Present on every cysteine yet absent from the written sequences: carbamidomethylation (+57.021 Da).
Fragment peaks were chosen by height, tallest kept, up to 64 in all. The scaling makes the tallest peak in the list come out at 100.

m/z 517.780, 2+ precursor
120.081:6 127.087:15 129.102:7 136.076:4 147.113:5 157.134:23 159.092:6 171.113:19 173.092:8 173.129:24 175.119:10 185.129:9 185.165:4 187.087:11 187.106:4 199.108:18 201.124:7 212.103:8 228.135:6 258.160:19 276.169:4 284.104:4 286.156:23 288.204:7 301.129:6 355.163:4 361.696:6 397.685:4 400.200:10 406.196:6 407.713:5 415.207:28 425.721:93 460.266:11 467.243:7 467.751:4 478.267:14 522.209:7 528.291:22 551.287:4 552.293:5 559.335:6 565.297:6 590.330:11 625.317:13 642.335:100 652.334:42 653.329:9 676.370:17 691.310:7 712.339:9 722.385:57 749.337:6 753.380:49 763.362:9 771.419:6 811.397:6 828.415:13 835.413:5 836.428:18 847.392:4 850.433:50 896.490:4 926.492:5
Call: ALPTSSPSFK
Confidence: 0.99
Modified residues: none
Monoisotopic mass: 1033.5444 Da
Share of listed intensity explained: 32%
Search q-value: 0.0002
Species: Caenorhabditis elegans
Precursor neutral mass: 1033.545 Da
Residues the ladder does not order: A1-L2, P7-F9
Annotated peaks: {"120.081": "imm(F)", "129.102": "y1-18", "147.113": "y1", "157.134": "a2", "185.129": "b2", "425.721": "y8(2+)", "478.267": "y4", "565.297": "y5", "652.334": "y6", "753.380": "y7", "850.433": "y8"}

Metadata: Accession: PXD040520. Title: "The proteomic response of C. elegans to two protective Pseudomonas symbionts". The sample under study is from Caenorhabditis elegans. Sample conditions: material: whole body; genotype: wild type; treatment: Pseudomonas lurida MYb11; time: 12 h post L4 (young adult); medium: peptone-free medium plates. Proteins were digested with trypsin. Instrument: Orbitrap Fusion Lumos, HCD.